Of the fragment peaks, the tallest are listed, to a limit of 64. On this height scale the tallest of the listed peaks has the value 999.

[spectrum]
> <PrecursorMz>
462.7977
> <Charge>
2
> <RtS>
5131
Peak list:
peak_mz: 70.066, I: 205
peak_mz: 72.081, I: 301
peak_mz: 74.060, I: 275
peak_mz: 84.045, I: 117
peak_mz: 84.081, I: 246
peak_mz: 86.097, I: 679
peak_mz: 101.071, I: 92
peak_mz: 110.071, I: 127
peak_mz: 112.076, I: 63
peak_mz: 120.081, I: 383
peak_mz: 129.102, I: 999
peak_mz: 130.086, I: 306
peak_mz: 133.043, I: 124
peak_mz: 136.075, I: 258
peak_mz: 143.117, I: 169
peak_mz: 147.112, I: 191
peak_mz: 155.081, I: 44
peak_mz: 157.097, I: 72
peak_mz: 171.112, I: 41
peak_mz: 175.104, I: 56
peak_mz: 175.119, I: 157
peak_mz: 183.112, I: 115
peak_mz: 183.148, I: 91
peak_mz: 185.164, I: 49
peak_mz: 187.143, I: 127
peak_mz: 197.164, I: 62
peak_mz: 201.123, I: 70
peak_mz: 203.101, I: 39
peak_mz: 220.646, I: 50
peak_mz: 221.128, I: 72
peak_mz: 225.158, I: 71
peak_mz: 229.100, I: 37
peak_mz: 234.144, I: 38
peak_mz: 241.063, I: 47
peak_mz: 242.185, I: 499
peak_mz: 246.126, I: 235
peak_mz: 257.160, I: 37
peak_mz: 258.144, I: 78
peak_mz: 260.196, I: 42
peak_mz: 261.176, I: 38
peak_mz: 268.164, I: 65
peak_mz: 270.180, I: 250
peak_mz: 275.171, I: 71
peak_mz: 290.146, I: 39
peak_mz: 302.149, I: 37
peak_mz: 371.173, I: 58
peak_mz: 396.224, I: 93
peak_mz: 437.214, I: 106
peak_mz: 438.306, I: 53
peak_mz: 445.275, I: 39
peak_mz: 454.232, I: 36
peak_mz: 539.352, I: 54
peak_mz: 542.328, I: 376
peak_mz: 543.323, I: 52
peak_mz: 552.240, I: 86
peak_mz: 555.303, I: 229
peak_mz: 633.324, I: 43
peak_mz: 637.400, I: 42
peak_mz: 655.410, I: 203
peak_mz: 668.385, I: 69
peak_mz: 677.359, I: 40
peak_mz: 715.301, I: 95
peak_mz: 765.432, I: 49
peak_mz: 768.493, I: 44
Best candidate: (cam)-VLLPGLQK, 0.85
Calculated mass: 923.5804 Da | Precursor error: +0.5 ppm | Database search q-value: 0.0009 | Observed mass: 923.581 Da | Order not shown by the fragments: G5-L6
Fragment ions: 129.102 is a1; 86.097 is Imm-L/I; 242.185 is a2; 542.328 is y5; 130.086 is y1-NH3; 72.081 is Imm-V; 270.180 is b2; 84.081 is Imm-K-NH3; 70.066 is Imm-P; 655.410 is y6; 147.112 is y1; 143.117 is internal-GL-CO; 84.045 is Imm-Q-NH3; 396.224 is internal-PGLQ; 101.071 is Imm-Q; 258.144 is y2-NH3; 157.097 is b1; 275.171 is y2; 268.164 is internal-LPG; 155.081 is internal-PG; 768.493 is y7; 171.112 is internal-GL; 445.275 is y4; 257.160 is y2-H2O

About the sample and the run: Sample source (organism): Mus musculus. Conditions of this sample: genotype: wild type. The peptides result from digestion with trypsin. Fragmentation was carried out by HCD, with Q Exactive Plus as the instrument.